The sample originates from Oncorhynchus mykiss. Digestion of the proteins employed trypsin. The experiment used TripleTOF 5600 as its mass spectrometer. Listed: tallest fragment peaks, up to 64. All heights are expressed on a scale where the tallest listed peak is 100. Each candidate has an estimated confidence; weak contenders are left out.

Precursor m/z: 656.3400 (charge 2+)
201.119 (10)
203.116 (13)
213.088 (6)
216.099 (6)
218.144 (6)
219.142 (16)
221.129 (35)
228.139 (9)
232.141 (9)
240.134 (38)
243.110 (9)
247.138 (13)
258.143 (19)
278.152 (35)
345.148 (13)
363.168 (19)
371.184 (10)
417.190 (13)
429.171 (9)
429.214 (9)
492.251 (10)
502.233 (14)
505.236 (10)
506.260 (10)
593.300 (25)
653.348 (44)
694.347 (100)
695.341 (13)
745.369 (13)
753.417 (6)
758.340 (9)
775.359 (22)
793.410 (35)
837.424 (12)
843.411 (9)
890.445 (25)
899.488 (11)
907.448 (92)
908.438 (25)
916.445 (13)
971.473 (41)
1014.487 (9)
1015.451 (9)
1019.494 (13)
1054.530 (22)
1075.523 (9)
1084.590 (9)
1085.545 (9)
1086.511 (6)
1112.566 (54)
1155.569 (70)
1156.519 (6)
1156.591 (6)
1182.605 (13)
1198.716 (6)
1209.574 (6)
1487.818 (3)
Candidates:
  GVTFNVTTVDMK, 90%
PTMs: none
Elemental formula: C57H94N14O19S
Monoisotopic mass: 1310.6540 Da
Cleavages seen: 8 of 11
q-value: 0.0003
Stretches of unproven order: G1-V2, V9-D10, M11-K12
Annotated peaks:
* 278.15 = y2
* 492.25 = y4
* 593.30 = y5
* 694.35 = y6
* 793.41 = y7
* 907.45 = y8
* 1054.53 = y9
* 1155.57 = y10
* 258.14 = b3
* 890.45 = y8-NH3
* 240.13 = b3-H2O
* 502.23 = b5-NH3
* 363.17 = internal TFN